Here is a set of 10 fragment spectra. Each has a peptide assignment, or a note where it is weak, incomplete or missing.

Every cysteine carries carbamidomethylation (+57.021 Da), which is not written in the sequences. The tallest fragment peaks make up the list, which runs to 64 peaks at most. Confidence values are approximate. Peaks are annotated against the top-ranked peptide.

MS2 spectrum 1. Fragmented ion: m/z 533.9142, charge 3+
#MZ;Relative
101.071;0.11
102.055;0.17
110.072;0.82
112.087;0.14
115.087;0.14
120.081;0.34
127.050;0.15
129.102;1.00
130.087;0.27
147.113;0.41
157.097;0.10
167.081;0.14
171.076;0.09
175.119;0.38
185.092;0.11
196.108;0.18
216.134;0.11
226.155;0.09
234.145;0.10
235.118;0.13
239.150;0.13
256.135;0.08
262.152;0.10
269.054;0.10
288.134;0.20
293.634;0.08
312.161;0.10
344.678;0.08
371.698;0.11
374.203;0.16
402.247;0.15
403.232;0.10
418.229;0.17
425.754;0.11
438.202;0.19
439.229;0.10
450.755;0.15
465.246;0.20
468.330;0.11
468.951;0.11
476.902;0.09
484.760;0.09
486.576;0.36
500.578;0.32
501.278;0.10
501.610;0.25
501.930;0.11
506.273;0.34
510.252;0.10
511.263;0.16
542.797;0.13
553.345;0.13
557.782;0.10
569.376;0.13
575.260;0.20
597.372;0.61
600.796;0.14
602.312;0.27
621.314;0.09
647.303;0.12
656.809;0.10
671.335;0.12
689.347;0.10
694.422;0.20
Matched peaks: none made
Peptide: no confident match

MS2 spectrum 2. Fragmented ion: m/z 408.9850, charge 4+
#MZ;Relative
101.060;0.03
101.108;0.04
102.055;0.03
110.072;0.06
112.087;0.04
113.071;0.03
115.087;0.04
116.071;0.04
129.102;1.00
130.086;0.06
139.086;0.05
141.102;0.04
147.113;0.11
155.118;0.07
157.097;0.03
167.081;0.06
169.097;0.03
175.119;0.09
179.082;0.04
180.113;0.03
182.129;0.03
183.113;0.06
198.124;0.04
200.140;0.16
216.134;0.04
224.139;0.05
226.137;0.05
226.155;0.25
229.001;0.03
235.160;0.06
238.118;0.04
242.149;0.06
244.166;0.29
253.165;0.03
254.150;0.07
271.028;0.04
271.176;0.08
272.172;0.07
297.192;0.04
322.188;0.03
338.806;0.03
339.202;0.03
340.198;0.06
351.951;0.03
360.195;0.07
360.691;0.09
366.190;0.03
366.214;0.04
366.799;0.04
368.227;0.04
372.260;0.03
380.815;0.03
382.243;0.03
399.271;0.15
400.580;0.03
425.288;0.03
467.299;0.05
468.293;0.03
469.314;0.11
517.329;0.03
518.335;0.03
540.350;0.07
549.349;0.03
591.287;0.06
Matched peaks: none made
Peptide: no reliable match

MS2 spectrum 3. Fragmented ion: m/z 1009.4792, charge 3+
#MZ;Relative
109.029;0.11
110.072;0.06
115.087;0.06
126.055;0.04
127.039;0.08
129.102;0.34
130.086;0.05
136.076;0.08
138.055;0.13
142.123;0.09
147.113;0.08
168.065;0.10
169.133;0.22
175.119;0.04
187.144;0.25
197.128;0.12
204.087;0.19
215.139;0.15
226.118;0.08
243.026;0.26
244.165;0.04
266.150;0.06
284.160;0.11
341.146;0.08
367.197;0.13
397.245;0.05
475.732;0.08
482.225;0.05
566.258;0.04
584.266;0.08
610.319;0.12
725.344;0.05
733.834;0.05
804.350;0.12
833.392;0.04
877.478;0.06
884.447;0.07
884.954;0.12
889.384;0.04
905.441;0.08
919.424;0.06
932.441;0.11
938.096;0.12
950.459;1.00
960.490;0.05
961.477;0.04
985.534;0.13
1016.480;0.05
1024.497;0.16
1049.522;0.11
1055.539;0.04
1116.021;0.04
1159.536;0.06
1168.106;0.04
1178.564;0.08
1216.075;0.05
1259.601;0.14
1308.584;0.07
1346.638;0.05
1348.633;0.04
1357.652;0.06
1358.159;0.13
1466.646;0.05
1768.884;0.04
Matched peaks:
m/z 129.10: y1-H2O
m/z 130.09: y1-NH3
m/z 136.08: Y immonium
m/z 147.11: y1
m/z 187.14: a2
m/z 197.13: b2-H2O
m/z 215.14: b2
m/z 226.12: internal PQ
m/z 266.15: internal PVS-H2O
m/z 284.16: internal PVS
m/z 341.15: internal PQD
m/z 367.20: y3
m/z 397.25: internal PVSL
m/z 475.73: y8(2+)
m/z 482.23: y4
m/z 584.27: internal PQDKD
m/z 610.32: y5
m/z 725.34: y6
m/z 733.83: y12(2+)
m/z 919.42: y16(2+)
m/z 932.44: y8-H2O
m/z 938.10: y25(3+)
m/z 950.46: y8
m/z 1024.50: y18(2+)
m/z 1049.52: y9
m/z 1116.02: y20-H3PO4(2+)
m/z 1159.54: y21-H3PO4(2+)
m/z 1178.56: y10
m/z 1216.08: y22-H3PO4(2+)
m/z 1259.60: y23-H3PO4(2+)
m/z 1308.58: y23(2+)
m/z 1466.65: y12
Peptide: LTPVSLSNS[Phospho]PIKGADCQEVPQDKDGYK, good or LTPVSLS[Phospho]NSPIKGADCQEVPQDKDGYK, speculative

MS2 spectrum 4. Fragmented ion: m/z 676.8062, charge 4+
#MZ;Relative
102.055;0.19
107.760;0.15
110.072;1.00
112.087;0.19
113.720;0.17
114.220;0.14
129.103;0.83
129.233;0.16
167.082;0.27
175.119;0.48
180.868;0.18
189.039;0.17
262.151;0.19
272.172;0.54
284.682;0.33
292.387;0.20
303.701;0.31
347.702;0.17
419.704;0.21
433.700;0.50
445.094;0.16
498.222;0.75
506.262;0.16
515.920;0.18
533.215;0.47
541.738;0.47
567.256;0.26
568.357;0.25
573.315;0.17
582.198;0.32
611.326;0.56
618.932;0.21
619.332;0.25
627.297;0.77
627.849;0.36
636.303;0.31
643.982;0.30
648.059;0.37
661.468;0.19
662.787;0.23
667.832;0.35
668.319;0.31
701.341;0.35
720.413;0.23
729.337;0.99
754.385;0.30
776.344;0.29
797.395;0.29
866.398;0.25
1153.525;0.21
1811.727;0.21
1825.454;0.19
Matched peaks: none made
Peptide: none found

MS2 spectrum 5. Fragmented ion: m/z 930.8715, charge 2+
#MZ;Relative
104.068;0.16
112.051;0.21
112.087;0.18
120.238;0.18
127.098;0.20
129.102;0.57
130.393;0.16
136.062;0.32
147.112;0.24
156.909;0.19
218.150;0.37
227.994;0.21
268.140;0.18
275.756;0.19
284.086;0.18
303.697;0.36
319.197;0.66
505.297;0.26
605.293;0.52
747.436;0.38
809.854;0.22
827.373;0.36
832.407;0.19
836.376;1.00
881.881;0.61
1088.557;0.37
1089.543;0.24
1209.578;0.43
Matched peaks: none made
Peptide: no peptide assigned

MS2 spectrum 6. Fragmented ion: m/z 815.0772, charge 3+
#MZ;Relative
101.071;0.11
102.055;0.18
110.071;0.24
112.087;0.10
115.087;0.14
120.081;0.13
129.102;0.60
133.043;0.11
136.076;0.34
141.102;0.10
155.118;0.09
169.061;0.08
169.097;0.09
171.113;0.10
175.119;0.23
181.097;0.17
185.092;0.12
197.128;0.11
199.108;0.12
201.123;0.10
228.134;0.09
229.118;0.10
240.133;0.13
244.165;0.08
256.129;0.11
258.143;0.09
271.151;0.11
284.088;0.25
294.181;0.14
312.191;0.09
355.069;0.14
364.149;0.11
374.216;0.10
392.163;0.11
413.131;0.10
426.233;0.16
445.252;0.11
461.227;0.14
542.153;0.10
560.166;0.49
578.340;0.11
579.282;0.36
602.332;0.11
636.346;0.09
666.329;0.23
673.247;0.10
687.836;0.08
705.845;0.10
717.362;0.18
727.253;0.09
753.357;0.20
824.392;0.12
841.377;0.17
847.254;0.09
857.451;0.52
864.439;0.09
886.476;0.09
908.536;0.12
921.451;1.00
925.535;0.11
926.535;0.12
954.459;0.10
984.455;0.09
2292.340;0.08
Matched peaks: none made
Peptide: no peptide assigned

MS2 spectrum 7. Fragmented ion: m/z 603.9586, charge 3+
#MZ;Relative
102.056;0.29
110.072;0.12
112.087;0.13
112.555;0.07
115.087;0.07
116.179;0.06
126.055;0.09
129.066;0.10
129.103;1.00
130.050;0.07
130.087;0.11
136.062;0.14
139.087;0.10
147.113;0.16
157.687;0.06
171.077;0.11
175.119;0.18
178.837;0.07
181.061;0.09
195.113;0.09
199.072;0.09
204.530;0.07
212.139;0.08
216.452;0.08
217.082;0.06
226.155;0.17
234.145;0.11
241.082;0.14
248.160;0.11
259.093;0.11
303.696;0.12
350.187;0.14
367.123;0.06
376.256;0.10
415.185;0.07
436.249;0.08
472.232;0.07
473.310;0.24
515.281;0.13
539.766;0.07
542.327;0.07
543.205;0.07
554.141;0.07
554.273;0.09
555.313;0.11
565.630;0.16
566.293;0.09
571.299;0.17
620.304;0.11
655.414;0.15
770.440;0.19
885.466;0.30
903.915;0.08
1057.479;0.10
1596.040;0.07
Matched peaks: none made
Peptide: unassigned

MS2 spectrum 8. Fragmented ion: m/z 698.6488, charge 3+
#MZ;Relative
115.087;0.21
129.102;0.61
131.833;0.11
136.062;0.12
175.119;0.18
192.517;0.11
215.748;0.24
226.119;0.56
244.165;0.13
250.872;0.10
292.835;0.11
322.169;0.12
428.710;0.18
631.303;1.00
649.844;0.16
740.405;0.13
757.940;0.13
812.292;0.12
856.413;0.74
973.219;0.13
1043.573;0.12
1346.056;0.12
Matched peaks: none made
Peptide: unassigned

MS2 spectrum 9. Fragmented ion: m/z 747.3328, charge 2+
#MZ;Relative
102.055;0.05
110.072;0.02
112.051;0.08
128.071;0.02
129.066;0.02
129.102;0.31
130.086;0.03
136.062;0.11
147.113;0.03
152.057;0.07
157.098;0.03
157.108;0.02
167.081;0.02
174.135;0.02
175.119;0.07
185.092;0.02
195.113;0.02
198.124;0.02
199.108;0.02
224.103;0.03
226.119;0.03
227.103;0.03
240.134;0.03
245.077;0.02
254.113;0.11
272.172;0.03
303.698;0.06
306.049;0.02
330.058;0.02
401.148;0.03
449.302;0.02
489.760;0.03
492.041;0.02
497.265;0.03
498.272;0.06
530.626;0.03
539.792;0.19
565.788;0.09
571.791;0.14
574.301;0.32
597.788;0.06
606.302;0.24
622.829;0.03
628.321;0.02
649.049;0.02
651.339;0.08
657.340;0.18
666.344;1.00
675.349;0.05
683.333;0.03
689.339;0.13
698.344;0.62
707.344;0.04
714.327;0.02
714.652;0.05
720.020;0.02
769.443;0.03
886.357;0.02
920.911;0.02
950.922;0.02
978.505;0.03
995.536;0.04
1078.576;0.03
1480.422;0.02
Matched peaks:
m/z 102.06: E immonium
m/z 157.10: a2
m/z 157.11: y1-H2O
m/z 167.08: b2-H2O
m/z 175.12: y1
m/z 185.09: b2
m/z 254.11: b3-H3PO4
m/z 272.17: y2
m/z 401.15: b4-H3PO4
m/z 489.76: y8-NH3(2+)
m/z 498.27: y8(2+)
m/z 539.79: y9-CH4SO(2+)
m/z 571.79: y9(2+)
m/z 606.30: y10-H3PO4(2+)
m/z 698.34: parent-H3PO4(2+)
m/z 769.44: y6
m/z 978.51: y8-NH3
m/z 995.54: y8
m/z 1078.58: y9-CH4SO
Peptide: SPS[Phospho]M[Oxidation]PENLNRPR, good

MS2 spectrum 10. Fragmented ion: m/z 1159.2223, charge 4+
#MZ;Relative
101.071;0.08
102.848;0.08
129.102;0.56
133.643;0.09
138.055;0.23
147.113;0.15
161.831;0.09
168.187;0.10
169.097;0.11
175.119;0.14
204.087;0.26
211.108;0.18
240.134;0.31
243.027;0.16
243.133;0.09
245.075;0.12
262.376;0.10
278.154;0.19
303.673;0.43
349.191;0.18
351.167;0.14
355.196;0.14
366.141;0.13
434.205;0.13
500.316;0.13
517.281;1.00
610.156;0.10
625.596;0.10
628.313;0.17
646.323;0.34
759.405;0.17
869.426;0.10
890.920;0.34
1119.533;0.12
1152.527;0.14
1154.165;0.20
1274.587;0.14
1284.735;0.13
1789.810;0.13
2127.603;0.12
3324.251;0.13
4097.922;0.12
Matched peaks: none made
Peptide: no confident match

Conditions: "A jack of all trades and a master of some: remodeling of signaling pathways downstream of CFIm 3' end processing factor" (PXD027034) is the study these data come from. Sample from Homo sapiens. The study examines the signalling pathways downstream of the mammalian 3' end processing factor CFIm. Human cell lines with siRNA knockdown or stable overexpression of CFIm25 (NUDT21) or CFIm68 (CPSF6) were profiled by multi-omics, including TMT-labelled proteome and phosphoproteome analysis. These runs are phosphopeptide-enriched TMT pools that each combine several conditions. Note that the instrument was Q Exactive HF.